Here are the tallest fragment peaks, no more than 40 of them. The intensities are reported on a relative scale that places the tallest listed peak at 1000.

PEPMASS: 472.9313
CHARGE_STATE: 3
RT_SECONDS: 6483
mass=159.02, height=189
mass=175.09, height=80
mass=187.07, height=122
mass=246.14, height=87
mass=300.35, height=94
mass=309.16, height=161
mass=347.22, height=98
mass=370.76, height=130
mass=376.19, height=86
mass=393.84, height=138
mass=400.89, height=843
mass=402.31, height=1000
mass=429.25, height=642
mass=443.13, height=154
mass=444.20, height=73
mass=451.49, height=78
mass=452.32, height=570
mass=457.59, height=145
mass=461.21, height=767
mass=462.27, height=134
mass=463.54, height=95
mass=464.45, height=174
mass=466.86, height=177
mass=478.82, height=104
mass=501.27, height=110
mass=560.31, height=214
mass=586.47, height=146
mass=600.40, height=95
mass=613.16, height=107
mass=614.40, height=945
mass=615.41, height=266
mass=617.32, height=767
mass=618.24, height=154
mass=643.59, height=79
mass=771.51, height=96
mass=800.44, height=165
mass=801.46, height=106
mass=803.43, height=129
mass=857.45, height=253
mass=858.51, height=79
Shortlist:
1) [TMT6plex]-AEALWGVNTAR	confident
Theoretical neutral mass: 1415.7724 Da; Precursor error: -0.2 ppm; Explained intensity: 76%; Bond coverage: 8 of 10; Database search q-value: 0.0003; Protein: Inositol 1,4,5-trisphosphate receptor-interacting protein-like 2 (ITPRIPL2, Q3MIP1); Taxon: Homo sapiens
Fragment assignments:
W immonium 159.02
y1 175.09
y2 246.14
y6-18^2+ 300.35
y6^2+ 309.16
y3 347.22
b5^2+ 400.89
y7^2+ or a2 402.31
b6^2+ 429.25
y4 461.21
y4 13C 462.27
b7^2+ 478.82
b3 501.27
y5 560.31
b9^2+ 586.47
b4 614.40
b4 13C 615.41
y6 617.32
y6 13C 618.24
b5 800.44
b5 13C 801.46
y7 803.43
b6 857.45
b6 13C 858.51

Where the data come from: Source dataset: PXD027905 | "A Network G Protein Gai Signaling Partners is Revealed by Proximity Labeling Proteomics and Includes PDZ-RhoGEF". Organism of origin: Homo sapiens. Proteolytic enzyme: trypsin. Fragmentation by CID; spectra measured on Orbitrap Fusion. The fragment scans are low resolution (about ±0.5 m/z).